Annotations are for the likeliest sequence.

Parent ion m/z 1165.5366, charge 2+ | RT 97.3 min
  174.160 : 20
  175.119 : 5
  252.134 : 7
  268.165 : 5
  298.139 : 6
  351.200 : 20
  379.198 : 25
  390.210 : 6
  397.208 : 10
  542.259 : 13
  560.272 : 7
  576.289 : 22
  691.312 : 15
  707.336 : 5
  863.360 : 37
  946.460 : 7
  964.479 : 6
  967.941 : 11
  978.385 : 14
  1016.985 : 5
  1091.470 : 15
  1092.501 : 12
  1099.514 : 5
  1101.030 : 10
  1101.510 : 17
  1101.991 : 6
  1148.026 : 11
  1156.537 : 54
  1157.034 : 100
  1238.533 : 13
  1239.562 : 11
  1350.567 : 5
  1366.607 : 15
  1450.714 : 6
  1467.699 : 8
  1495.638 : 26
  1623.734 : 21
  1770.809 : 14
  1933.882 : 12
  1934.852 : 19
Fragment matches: 1157.034 = p-NH3(2+), 1156.537 = p-H2O(2+), 863.360 = y7, 1495.638 = y12, 379.198 = b4-H2O, 576.289 = y4, 1623.734 = y13, 691.312 = y5, 1366.607 = y11, 1091.470 = y9, 978.385 = y8, 1770.809 = y14, 1238.533 = y10, 542.259 = b5-H2O, 1092.501 = y18-NH3(2+), 1933.882 = y15, 1101.030 = y18(2+), 397.208 = b4, 1467.699 = b12, 946.460 = b8-H2O, 560.272 = b5, 298.139 = b3, 390.210 = y3, 964.479 = b8, 707.336 = b6, 175.119 = y1, 268.165 = int. PAV, 1016.985 = y16(2+)
Shortlist:
1) EPAVYFKEQFLDGDDWTNR - 0.99
Chemical formula: C106H148N26O34; Monoisotopic mass: 2329.0651 Da; Precursor mass error: -2.8 ppm; Observed mass: 2329.059 Da; Order taken from the database: P2-A3, G13-D14, T17-N18

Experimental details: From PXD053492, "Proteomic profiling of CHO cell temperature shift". The sample analysed here came from Cricetulus griseus. Recorded for this sample: strain: CHO-K1 (monoclonal antibody producing); material: cells; medium: SFM-II; treatment: 37 °C (no shift). The digestion used trypsin. Precursors were fragmented using HCD; instrument: Orbitrap Eclipse.